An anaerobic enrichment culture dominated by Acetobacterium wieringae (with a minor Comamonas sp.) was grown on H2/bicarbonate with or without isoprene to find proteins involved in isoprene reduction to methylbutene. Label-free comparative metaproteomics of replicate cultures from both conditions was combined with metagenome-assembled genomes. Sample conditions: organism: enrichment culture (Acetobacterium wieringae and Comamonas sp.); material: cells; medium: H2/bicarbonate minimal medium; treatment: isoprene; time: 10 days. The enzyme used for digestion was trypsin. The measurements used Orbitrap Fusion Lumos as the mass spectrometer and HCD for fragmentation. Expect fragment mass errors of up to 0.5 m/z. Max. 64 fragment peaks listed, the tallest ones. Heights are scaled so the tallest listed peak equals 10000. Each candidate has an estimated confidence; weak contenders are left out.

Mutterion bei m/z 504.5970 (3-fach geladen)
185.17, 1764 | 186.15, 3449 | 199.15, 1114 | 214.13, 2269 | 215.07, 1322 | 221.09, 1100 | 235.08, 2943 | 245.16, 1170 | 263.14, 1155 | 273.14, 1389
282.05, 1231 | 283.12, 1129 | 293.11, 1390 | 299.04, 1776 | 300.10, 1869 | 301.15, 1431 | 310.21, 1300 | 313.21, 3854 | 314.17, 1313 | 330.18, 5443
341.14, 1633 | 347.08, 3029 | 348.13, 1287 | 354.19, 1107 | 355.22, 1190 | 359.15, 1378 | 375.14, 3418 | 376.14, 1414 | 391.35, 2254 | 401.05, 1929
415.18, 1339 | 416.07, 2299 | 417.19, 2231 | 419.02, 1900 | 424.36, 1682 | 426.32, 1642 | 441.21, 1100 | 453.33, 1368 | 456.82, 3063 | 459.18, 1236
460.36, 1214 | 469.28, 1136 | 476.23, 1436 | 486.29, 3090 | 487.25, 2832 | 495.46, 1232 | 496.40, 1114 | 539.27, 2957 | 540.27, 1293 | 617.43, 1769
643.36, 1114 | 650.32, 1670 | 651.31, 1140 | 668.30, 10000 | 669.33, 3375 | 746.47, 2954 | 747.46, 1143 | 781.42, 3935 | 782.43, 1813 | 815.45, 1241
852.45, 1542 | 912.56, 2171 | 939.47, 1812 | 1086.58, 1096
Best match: NVVLFSAIEDNYK
Conf.: 0.99
Modifications: none | Calculated mass: 1510.7668 Da | Mass error: +1.6 ppm | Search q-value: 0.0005 | Neutral mass: 1510.769 Da | Order taken from the database: N1-V2, Y12-K13
Peak identities:
* 186.15 = a2
* 214.13 = b2
* 310.21 = y2
* 313.21 = b3
* 391.35 = y6++
* 424.36 = y3
* 426.32 = b4
* 539.27 = y4
* 540.27 = y4 13C
* 650.32 = y5-H2O or y11++
* 668.30 = y5
* 669.33 = y5 13C
* 781.42 = y6
* 782.43 = y6 13C
* 852.45 = y7
* 939.47 = y8
* 1086.58 = y9